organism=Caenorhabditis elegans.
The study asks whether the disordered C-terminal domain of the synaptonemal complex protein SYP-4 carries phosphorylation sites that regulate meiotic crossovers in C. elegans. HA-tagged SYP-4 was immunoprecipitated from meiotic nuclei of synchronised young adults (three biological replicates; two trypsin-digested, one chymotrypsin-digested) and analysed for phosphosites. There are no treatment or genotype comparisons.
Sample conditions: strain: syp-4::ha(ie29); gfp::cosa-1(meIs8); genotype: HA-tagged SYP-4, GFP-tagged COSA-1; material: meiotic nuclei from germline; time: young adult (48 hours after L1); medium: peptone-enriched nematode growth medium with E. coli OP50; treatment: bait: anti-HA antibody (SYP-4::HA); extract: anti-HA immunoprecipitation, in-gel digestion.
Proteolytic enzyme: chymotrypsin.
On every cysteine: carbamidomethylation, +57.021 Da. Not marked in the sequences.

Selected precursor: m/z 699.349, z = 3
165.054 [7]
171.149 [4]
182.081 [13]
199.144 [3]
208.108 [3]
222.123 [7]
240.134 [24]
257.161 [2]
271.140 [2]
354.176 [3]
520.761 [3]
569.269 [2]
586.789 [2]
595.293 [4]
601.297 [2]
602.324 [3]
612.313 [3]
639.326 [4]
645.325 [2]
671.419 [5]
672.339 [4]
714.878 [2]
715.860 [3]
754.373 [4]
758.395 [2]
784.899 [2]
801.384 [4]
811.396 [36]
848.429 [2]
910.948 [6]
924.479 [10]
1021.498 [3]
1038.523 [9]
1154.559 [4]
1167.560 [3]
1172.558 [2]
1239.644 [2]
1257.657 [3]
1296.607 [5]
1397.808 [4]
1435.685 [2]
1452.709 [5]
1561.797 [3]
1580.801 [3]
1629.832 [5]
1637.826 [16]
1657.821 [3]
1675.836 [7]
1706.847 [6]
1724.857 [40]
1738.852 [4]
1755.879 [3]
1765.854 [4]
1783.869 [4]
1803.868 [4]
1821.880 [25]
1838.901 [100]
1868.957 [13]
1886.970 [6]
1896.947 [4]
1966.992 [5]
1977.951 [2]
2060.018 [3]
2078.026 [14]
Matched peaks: y1+ +Y at 182.081, y6+ at 754.373, y7+ +G at 811.396, y8+ +I at 924.479, y9+ +N at 1038.523, y10+ +E at 1167.560, y11+ +E at 1296.607, y12+ +R at 1452.709, y13+ +K at 1580.801, y14+ +G at 1637.826, y15+ +S at 1724.857, y16+ +N at 1838.901, y17+ +K at 1966.992, b10+ at 1172.558, b10++ at 586.789, y9-NH3+ at 1021.498, y12-NH3+ at 1435.685, y15-H2O+ at 1706.847, y16-NH3+ at 1821.880, y16-H2O++ at 910.948, b2-H2O+ at 240.134, b3-H2O+ at 354.176, b9-H2O++ at 520.761, b10-H2O+ at 1154.559, b14-NH3++ at 784.899, b16-H2O+ at 1783.869, b17-H2O+ at 1896.947
Rank 1: EKNSGKREENIGSRESIY [confident]
Modified residues: none
Monoisotopic mass: 2095.0294 Da
Share of listed intensity explained: 69%
Backbone bonds with an ion: 13 of 17
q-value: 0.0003
From protein: Transmembrane protein (CELE_F13D12.5, Q19393)